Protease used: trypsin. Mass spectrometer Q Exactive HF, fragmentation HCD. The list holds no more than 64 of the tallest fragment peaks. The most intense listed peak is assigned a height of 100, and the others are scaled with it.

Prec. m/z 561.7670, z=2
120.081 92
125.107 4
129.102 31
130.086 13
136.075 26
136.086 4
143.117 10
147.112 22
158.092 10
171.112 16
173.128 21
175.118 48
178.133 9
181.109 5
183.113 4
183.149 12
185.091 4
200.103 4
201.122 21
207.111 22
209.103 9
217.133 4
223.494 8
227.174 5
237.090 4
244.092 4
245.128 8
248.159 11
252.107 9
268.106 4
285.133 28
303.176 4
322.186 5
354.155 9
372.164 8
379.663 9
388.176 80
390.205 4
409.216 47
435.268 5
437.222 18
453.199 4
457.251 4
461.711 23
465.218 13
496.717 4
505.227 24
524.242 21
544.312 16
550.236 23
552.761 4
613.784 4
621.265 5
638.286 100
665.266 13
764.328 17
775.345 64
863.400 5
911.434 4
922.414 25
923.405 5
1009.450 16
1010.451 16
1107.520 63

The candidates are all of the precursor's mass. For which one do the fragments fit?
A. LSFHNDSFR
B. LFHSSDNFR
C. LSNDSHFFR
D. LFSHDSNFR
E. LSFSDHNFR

Answer: A (LSFHNDSFR).

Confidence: 99%
Peak assignments: imm(F) 120.081, y(1)-NH3 158.092, a(2) 173.128, y(1) 175.118, b(2)-H2O 183.113, b(2) 201.122, internal HN 252.107, internal FH 285.133, y(2) 322.186, internal SFH-H2O 354.155, internal SFH 372.164, y(6)-NH3++ 379.663, y(6)++ 388.176, y(3) 409.216, y(7)-NH3++ 453.199, y(7)++ 461.711, y(8)-NH3++ 496.717, y(8)++ 505.227, y(4) 524.242, parent-H2O++ 552.761, y(5)-NH3 621.265, y(5) 638.286, y(6) 775.345, y(7) 922.414, y(8) 1009.450, y(8) isotope 1010.451
Likely also present: LGAQAHPFVVDC[+57.0215]SQR/3 at m/z 562.28, with b(2) 171.112, y(2) 303.176, y(3) 390.205, y(4) 550.236, y(5) 665.266, y(6) 764.328, y(7) 863.400, y(9) 1107.520